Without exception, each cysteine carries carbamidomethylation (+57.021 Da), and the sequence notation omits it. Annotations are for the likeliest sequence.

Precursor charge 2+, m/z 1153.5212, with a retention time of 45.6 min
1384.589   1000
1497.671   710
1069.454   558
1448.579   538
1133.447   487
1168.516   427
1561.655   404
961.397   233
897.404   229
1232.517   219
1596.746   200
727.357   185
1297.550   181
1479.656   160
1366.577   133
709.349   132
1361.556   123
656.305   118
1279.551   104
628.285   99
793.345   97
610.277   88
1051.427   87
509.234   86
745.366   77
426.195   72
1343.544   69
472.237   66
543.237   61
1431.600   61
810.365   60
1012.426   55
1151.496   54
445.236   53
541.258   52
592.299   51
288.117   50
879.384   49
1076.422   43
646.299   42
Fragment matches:
mz,ion
509.23,y4
656.31,y5
961.40,y7
1076.42,y8
1133.45,y9
1232.52,y10
1361.56,y11
1448.58,y12
1561.66,y13
472.24,b5
646.30,b7
745.37,b8
445.24,y4-CH4SO
592.30,y5-CH4SO
897.40,y7-CH4SO
1012.43,y8-CH4SO
1069.45,y9-CH4SO
1168.52,y10-CH4SO
1297.55,y11-CH4SO
1343.54,y11-H2O
1384.59,y12-CH4SO
1497.67,y13-CH4SO
1596.75,y14-CH4SO
541.26,b6-H2O
628.29,b7-H2O
727.36,b8-H2O
288.12,internal-TAD
Sequences that fit:
- ALTADSSVISEVGDSW[Dioxidation]FNTM[Oxidation]K (confidence 85%)
PTMs: dioxidation on W16 and oxidation on M20
Calculated mass: 2305.0420 Da
Source protein: pyruvate decarboxylase (PPAR00522_LOCUS19080, A0A7S0VED7)
Protein positions: 381-401
Precursor neutral mass: 2305.028 Da

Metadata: Organism: Polytomella sp. SAG 198.80. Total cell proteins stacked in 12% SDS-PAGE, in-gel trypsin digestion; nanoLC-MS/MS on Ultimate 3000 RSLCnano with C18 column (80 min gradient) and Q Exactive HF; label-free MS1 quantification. Sample conditions: strain: SAG 198.80; material: cells; medium: HAP medium with acetate (1 gC/L); time: exponential growth phase. Digestion of the proteins employed trypsin. The data come from Q Exactive HF.